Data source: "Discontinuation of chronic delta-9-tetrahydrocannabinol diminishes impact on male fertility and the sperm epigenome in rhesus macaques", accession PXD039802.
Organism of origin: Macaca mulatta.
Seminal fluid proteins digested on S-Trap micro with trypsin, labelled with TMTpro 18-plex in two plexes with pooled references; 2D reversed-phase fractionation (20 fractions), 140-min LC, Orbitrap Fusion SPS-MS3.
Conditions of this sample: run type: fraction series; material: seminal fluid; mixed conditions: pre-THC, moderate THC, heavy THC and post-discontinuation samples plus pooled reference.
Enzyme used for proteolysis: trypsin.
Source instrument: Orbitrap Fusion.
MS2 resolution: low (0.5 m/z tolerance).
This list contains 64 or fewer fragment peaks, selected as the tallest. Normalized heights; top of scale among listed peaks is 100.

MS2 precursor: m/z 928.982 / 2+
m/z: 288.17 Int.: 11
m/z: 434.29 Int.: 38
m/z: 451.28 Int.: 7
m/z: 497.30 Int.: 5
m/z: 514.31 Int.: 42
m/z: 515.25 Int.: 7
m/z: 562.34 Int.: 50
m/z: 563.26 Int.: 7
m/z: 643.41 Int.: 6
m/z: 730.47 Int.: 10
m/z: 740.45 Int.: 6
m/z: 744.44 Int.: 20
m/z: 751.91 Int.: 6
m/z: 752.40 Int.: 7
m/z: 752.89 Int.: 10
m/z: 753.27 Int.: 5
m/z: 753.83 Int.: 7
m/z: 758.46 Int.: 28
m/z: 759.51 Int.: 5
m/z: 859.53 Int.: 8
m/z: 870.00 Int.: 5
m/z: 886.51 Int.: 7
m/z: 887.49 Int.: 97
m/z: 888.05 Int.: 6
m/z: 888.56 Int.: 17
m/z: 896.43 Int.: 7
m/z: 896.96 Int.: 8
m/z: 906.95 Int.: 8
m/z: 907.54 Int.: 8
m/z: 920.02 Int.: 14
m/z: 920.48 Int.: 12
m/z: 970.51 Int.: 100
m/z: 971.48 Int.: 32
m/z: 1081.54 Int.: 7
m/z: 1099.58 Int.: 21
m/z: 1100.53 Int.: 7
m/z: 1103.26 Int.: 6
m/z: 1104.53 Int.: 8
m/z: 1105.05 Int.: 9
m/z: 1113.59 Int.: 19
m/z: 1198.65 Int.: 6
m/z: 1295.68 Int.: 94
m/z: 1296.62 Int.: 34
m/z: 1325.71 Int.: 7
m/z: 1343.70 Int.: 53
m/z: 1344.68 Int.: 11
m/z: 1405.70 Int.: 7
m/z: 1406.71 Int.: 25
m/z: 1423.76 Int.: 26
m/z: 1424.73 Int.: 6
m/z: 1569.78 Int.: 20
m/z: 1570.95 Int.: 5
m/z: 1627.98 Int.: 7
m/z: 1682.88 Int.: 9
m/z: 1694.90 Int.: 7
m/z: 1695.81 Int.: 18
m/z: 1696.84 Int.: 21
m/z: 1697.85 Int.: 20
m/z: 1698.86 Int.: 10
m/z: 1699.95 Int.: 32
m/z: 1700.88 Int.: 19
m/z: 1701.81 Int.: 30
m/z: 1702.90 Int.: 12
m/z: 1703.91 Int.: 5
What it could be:
1) (+304.21)-EQPVEPETEPELR - 0.99
Share of listed intensity explained: 72%; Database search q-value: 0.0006; Precursor neutral mass: 1855.949 Da; Specificity: one end was not made by the enzyme; Residues the ladder does not order: P6-E7, P10-E11
Annotation:
m/z: 288.17 Int.: 11 "y_2"
m/z: 434.29 Int.: 38 "b_1"
m/z: 451.28 Int.: 7 "?"
m/z: 497.30 Int.: 5 "y_4-NH3"
m/z: 514.31 Int.: 42 "y_4"
m/z: 515.25 Int.: 7 "y_4 iso1"
m/z: 562.34 Int.: 50 "b_2"
m/z: 563.26 Int.: 7 "b_2 iso1"
m/z: 643.41 Int.: 6 "y_5"
m/z: 730.47 Int.: 10 "a_4"
m/z: 740.45 Int.: 6 "b_4-H2O"
m/z: 744.44 Int.: 20 "y_6"
m/z: 751.91 Int.: 6 "?"
m/z: 752.40 Int.: 7 "?"
m/z: 752.89 Int.: 10 "?"
m/z: 753.27 Int.: 5 "?"
m/z: 753.83 Int.: 7 "?"
m/z: 758.46 Int.: 28 "b_4"
m/z: 759.51 Int.: 5 "b_4 iso1"
m/z: 859.53 Int.: 8 "a_5"
m/z: 870.00 Int.: 5 "?"
m/z: 886.51 Int.: 7 "?"
m/z: 887.49 Int.: 97 "b_5"
m/z: 888.05 Int.: 6 "?"
m/z: 888.56 Int.: 17 "?"
m/z: 896.43 Int.: 7 "?"
m/z: 896.96 Int.: 8 "?"
m/z: 906.95 Int.: 8 "?"
m/z: 907.54 Int.: 8 "?"
m/z: 920.02 Int.: 14 "precursor-H2O++"
m/z: 920.48 Int.: 12 "?"
m/z: 970.51 Int.: 100 "y_8"
m/z: 971.48 Int.: 32 "y_8 iso1"
m/z: 1081.54 Int.: 7 "y_9-H2O"
m/z: 1099.58 Int.: 21 "y_9"
m/z: 1100.53 Int.: 7 "y_9 iso1"
m/z: 1103.26 Int.: 6 "?"
m/z: 1104.53 Int.: 8 "?"
m/z: 1105.05 Int.: 9 "?"
m/z: 1113.59 Int.: 19 "b_7"
m/z: 1198.65 Int.: 6 "y_10"
m/z: 1295.68 Int.: 94 "y_11"
m/z: 1296.62 Int.: 34 "y_11 iso1"
m/z: 1325.71 Int.: 7 "b_9-H2O"
m/z: 1343.70 Int.: 53 "b_9"
m/z: 1344.68 Int.: 11 "b_9 iso1"
m/z: 1405.70 Int.: 7 "y_12-H2O"
m/z: 1406.71 Int.: 25 "y_12-NH3"
m/z: 1423.76 Int.: 26 "y_12"
m/z: 1424.73 Int.: 6 "y_12 iso1"
m/z: 1569.78 Int.: 20 "b_11"
m/z: 1570.95 Int.: 5 "b_11 iso1"
m/z: 1627.98 Int.: 7 "?"
m/z: 1682.88 Int.: 9 "b_12"
m/z: 1694.90 Int.: 7 "?"
m/z: 1695.81 Int.: 18 "?"
m/z: 1696.84 Int.: 21 "?"
m/z: 1697.85 Int.: 20 "?"
m/z: 1698.86 Int.: 10 "?"
m/z: 1699.95 Int.: 32 "?"
m/z: 1700.88 Int.: 19 "?"
m/z: 1701.81 Int.: 30 "?"
m/z: 1702.90 Int.: 12 "?"
m/z: 1703.91 Int.: 5 "?"